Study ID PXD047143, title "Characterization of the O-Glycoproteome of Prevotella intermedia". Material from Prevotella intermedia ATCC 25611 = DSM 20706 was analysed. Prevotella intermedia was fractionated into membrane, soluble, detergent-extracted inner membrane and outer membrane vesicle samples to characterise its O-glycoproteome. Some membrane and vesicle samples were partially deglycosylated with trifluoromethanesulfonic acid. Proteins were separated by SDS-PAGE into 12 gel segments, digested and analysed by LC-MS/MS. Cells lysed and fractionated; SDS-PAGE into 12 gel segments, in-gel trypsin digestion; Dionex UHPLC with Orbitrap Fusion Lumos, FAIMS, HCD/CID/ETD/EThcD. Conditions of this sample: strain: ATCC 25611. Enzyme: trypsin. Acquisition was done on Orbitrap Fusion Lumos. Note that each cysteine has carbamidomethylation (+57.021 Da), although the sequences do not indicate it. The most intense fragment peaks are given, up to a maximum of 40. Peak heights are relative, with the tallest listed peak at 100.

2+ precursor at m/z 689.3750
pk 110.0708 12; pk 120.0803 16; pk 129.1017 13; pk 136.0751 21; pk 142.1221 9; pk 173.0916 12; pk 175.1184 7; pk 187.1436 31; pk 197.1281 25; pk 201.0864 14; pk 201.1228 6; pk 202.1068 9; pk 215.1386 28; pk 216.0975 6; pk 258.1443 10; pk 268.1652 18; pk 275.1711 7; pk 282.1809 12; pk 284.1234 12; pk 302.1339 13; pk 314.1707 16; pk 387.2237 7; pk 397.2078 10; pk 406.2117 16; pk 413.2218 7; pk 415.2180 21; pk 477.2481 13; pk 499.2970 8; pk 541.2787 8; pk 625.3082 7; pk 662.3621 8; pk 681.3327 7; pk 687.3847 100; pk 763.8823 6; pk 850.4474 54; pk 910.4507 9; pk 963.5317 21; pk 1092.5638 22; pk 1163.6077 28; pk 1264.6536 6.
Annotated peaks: {"y2 +QK": 275.1711, "y3 +M": 406.2117, "y4 +A": 477.2481, "y6 +PL": 687.3847, "y7 +Y": 850.4474, "y8 +L": 963.5317, "y9 +E": 1092.5638, "y10 +A": 1163.6077, "y11 +T": 1264.6536, "b2 +IT": 215.1386, "b4 +AE": 415.2180, "y1-H2O": 129.1017, "y2-NH3": 258.1443, "b2-H2O": 197.1281, "b3-H2O": 268.1652, "b4-H2O": 397.2078, "a2": 187.1436, "a4": 387.2237, "internal TA": 173.0916, "internal AE": 201.0864, "internal PLA": 282.1809, "internal TAE-H2O": 284.1234, "internal TAE": 302.1339, "internal AEL": 314.1707, "internal PLAM": 413.2218, "internal PLAMQ": 541.2787, "immonium Y": 136.0751}
Top candidate: ITAELYPLAMQK 99%
Modified residues: none
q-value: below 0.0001
Residues whose order the peaks leave open: P7-L8, Q11-K12